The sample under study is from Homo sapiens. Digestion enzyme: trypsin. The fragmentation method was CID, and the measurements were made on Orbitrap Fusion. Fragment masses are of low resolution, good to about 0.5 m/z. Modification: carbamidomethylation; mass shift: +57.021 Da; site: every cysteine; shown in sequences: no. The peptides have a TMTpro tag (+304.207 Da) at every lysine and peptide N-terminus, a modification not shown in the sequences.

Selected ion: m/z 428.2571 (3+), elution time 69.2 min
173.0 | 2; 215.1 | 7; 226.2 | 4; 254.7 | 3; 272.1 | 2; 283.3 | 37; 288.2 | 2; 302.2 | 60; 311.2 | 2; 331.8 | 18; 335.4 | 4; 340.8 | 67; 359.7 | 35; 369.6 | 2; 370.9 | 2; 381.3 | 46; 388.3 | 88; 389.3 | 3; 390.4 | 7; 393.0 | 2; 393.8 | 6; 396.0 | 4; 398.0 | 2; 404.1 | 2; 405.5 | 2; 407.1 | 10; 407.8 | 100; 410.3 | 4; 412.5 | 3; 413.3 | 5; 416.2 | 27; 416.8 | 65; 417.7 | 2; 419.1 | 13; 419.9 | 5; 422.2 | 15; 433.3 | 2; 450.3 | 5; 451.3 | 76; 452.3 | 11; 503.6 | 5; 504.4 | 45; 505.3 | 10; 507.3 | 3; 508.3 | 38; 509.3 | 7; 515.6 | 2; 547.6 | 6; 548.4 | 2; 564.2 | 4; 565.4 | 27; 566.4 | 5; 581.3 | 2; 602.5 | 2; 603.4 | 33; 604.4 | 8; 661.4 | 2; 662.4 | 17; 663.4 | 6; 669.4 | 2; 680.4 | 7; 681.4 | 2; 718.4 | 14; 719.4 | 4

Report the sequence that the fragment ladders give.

Taking the precursor at m/z 428.2571 with its charge of 3+, we get a neutral mass of 1281.749 Da.

Start at 19.018 (water plus a proton) and follow the y series from the C-terminus:
y1 451.3: +432.3 = K(+304.21)
y2 508.3: +57.0 = G
y3 565.4: +57.1 = G
y4 680.4: +115.0 = D
From the final y ion to the whole peptide (MH+): 602.4 = an unread stretch

We read the b series from the N-terminus, starting from a proton (1.007):
b(n) 504.4: +503.4 = a gap that may be A + Q, after taking off the terminal +304.21 (this step gives no order)
b(n) 603.4: +99.0 = V
b(n) 718.4: +115.0 = D
Step from the final b ion to the whole peptide (MH+ - H2O): 546.3 = a gap that may be K(+304.21) + N (this step gives no order)

So far the sequence reads <503.4>VDGGK, with masses in place of the unread parts.

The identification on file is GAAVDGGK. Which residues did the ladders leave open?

(tmtpro)-GAA weighs 503.303, for the gap of 503.4.
The whole peptide comes to 1281.754 Da, against 1281.749 measured.

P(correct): 99%
Matched peaks: 451.3 is y1 +K; 508.3 is y2 +G; 565.4 is y3 +G; 283.3 is y3^2+; 680.4 is y4 +D; 340.8 is y4^2+; 390.4 is y5^2+ +V; 504.4 is b3 +GAA; 603.4 is b4 +V; 302.2 is b4^2+; 718.4 is b5 +D; 359.7 is b5^2+; 388.3 is b6^2+ +G; 416.8 is b7^2+ +G; 662.4 is y4-H2O; 331.8 is y4-H2O^2+; 407.8 is b7-H2O^2+; 422.2 is precursor-H2O^3+; 452.3 is y1 iso1; 505.3 is b3 iso1; 509.3 is y2 iso1; 566.4 is y3 iso1; 604.4 is b4 iso1; 681.4 is y4 iso1; 719.4 is b5 iso1